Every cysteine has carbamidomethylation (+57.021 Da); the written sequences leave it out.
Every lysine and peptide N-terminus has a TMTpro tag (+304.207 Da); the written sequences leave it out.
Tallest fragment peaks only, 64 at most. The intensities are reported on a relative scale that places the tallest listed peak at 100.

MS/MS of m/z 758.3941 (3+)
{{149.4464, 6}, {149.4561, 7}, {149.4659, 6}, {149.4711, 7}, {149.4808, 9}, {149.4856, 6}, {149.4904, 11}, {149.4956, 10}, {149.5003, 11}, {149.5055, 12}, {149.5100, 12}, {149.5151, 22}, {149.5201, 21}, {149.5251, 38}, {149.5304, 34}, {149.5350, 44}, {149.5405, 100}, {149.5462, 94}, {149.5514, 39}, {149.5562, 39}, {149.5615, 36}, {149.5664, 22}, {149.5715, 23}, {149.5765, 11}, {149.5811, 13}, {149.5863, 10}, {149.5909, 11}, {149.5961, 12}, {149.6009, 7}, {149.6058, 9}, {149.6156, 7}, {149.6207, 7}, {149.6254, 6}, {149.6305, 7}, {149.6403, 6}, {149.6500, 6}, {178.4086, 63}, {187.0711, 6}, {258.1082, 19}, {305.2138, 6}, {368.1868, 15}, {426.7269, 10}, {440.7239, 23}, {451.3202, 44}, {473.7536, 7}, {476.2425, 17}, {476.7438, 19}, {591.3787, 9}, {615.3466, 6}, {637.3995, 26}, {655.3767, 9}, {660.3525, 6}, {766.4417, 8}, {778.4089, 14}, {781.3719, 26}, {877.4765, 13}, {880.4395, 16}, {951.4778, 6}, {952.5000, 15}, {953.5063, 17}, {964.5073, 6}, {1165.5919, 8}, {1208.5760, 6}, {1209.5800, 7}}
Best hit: M(ox)AT(fo)EVAADALGEEWK
Probability correct: 40%
Competing matches: none close
Fragment matches:
{{149.4464, 6} (unassigned), {149.4561, 7} (unassigned), {149.4659, 6} (unassigned), {149.4711, 7} (unassigned), {149.4808, 9} (unassigned), {149.4856, 6} (unassigned), {149.4904, 11} (unassigned), {149.4956, 10} (unassigned), {149.5003, 11} (unassigned), {149.5055, 12} (unassigned), {149.5100, 12} (unassigned), {149.5151, 22} (unassigned), {149.5201, 21} (unassigned), {149.5251, 38} (unassigned), {149.5304, 34} (unassigned), {149.5350, 44} (unassigned), {149.5405, 100} (unassigned), {149.5462, 94} (unassigned), {149.5514, 39} (unassigned), {149.5562, 39} (unassigned), {149.5615, 36} (unassigned), {149.5664, 22} (unassigned), {149.5715, 23} (unassigned), {149.5765, 11} (unassigned), {149.5811, 13} (unassigned), {149.5863, 10} (unassigned), {149.5909, 11} (unassigned), {149.5961, 12} (unassigned), {149.6009, 7} (unassigned), {149.6058, 9} (unassigned), {149.6156, 7} (unassigned), {149.6207, 7} (unassigned), {149.6254, 6} (unassigned), {149.6305, 7} (unassigned), {149.6403, 6} (unassigned), {149.6500, 6} (unassigned), {178.4086, 63} (unassigned), {187.0711, 6} (unassigned), {258.1082, 19} (unassigned), {305.2138, 6} (cleaved tag), {368.1868, 15} (unassigned), {426.7269, 10} (unassigned), {440.7239, 23} (unassigned), {451.3202, 44} (y1), {473.7536, 7} (unassigned), {476.2425, 17} (unassigned), {476.7438, 19} (unassigned), {591.3787, 9} (unassigned), {615.3466, 6} (unassigned), {637.3995, 26} (y2), {655.3767, 9} (unassigned), {660.3525, 6} (unassigned), {766.4417, 8} (y3), {778.4089, 14} (unassigned), {781.3719, 26} (b4), {877.4765, 13} (y4-H2O), {880.4395, 16} (b5), {951.4778, 6} (b6), {952.5000, 15} (y5), {953.5063, 17} (y5+i), {964.5073, 6} (unassigned), {1165.5919, 8} (unassigned), {1208.5760, 6} (b9), {1209.5800, 7} (b9+i)}

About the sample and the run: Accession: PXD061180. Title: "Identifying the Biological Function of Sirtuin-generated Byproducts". The material is from Homo sapiens. The study asks whether O-acetyl-ADP-ribose, a byproduct of sirtuin deacetylation, and related metabolites bind proteins. HCT116 cell lysates were treated with water or each metabolite, heated over a temperature gradient, and the soluble proteome was quantified in one TMTpro multiplex using a proteome integral solubility (PISA) assay. The runs are basic reversed-phase fractions of that single multiplex. Experimental condition: strain: HCT116; material: cell lysate; extract: soluble fraction after 48-58 °C heat gradient; multiplexed treatments: water control, O-acetyl-ADP-ribose, ADP-ribose, nicotinamide, NAD, AMP (1 mM each). The peptides come from proteins digested with trypsin. Setup: Orbitrap Fusion Lumos, HCD.